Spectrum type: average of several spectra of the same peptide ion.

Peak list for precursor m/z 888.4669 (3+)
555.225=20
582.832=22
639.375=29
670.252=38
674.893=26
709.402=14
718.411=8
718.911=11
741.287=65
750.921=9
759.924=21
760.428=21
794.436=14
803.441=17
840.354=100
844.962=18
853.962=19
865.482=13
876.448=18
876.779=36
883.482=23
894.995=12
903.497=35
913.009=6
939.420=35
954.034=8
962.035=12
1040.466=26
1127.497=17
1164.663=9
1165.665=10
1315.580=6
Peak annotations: 555.23 [y4], 670.25 [y5 +D], 741.29 [y6 +A], 840.35 [y7 +V], 939.42 [y8 +V], 1040.47 [y9 +T], 1127.50 [y10 +S], 1315.58 [y12 +ST], 883.48 [b8], 1164.66 [b11 +PAL], 582.83 [b11++], 639.38 [b12++ +L], 674.89 [b13++ +A], 718.41 [b14++ +S], 962.04 [b19++], 865.48 [b8-H2O], 709.40 [b14-H2O++], 759.92 [b15-H2O++], 803.44 [b16-H2O++], 853.96 [b17-H2O++], 903.50 [b18-H2O++], 718.91 [b14++ isotope], 760.43 [b15-H2O++ isotope], 1165.67 [b11 isotope]
Suggested sequence: SFLVHLSVPALLASTSTVVADGC[+57.0215]YR
Confidence in the match: very high, 99%
Runners-up: none
Modifications: carbamidomethylation on C23; Elemental formula: C119H191N31O36S; Theoretical neutral mass: 2662.3789 Da; Explained intensity: 83%; Backbone bonds with an ion: 12 of 24

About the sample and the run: Species of origin: Zea mays. Fragmentation = CID.